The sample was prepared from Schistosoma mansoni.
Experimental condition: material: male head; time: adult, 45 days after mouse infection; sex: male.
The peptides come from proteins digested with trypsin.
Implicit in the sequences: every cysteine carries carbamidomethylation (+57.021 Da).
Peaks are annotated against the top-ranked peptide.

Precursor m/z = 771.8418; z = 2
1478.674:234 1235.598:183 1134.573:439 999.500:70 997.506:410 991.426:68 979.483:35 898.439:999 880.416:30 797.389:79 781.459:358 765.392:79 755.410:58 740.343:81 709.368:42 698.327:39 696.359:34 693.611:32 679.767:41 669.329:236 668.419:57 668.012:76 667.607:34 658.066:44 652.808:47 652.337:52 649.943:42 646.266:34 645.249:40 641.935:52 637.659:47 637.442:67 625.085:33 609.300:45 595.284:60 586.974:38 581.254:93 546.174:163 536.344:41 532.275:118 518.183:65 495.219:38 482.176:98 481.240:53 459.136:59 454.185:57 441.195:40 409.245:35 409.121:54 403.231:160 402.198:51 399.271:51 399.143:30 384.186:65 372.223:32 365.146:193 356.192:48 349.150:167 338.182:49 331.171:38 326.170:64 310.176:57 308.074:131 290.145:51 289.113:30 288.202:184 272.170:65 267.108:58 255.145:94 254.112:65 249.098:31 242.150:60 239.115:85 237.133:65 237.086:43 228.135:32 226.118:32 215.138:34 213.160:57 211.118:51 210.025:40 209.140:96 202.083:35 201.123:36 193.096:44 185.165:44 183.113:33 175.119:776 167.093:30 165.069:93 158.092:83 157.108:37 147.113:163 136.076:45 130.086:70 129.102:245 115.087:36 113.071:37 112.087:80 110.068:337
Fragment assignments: 175.119 (y1), 290.145 (y2), 403.231 (y3), 532.275 (y4), 669.329 (y5), 797.389 (y6), 898.439 (y7), 997.506 (y8), 1134.573 (y9), 1235.598 (y10), 698.327 (y11^2+), 308.074 (b2), 409.121 (b3), 546.174 (b4), 645.249 (b5), 157.108 (y1-18), 158.092 (y1-17), 880.416 (y7-18), 979.483 (y8-18), 609.300 (y10-18^2+), 581.254 (b5-64), 518.183 (a4), 183.113 (int. VT-18), 201.123 (int. VT), 209.140 (int. HV-28), 211.118 (int. TH-28), 237.133 (int. HV), 239.115 (int. TH), 249.098 (int. HE-18), 267.108 (int. HE), 338.182 (int. THV), 399.143 (int. CTH), 495.219 (int. HEID), 112.087 (immonium R-17)
Peptide candidates:
1. M[+15.9949]CTHVTQHEIDR, probability 99%
PTMs: oxidation on M1
Elemental formula: C61H99N21O22S2
Bonds covered: 11 of 11
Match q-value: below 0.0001
Neutral mass: 1541.669 Da